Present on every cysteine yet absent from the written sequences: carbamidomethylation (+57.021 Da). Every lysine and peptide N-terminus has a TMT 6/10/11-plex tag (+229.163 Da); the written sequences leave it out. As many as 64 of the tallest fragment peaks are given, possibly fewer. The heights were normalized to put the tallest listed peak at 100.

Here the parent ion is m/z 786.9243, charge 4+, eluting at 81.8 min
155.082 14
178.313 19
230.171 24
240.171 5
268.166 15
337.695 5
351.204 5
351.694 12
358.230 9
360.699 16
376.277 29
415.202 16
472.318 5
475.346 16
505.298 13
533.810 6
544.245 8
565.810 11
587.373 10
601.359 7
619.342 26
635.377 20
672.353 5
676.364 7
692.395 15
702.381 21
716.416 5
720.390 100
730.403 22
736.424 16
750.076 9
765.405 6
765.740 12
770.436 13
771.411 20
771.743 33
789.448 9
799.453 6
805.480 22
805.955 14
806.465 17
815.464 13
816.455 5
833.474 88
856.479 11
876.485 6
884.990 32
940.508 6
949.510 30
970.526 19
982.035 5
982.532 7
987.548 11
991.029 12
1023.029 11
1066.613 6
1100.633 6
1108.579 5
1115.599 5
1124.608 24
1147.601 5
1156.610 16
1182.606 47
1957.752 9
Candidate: QFNTIPGLM(ox)EGTAKPDYATCVK
Est. probability: 99%
PTMs: oxidation on M9
Calculated mass: 3143.6604 Da
Precursor mass error: +2.5 ppm
Matched intensity: 79%
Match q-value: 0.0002
Neutral mass: 3143.668 Da
Stretches of unproven order: P6-G7, P15-D16, Y17-A18
Peak assignments: 155.08 internal PG, 230.17 tag ion, 268.17 internal IPG, 358.23 b1, 376.28 y1, 415.20 internal PGLM(ox), 475.35 y2, 505.30 b2, 544.25 internal PGLM(ox)E, 587.37 internal GTAK, 619.34 b3, 635.38 y3, 692.40 a4, 702.38 b4-H2O, 720.39 b4, 736.42 y4, 770.44 y9++, 771.41 y17+++, 771.74 y17+++ isotope, 789.45 y5-H2O, 805.48 a5, 805.96 y10++, 815.46 b5-H2O, 816.46 b5-NH3, 833.47 b5, 856.48 y11++, 884.99 y12++, 940.51 y13-H2O++, 949.51 y13++, 970.53 y6, 982.04 b14++, 982.53 b14++ isotope, 987.55 b7, 991.03 y14-CH4SO++, 1023.03 y14++, 1100.63 b8, 1124.61 y17-CH4SO++, 1147.60 y17-H2O++, 1156.61 y17++, 1182.61 y8

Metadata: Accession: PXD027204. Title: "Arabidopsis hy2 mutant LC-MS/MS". Sample origin: Arabidopsis thaliana. The sample was digested using trypsin. Spectra from Orbitrap Fusion Lumos, fragmentation method HCD.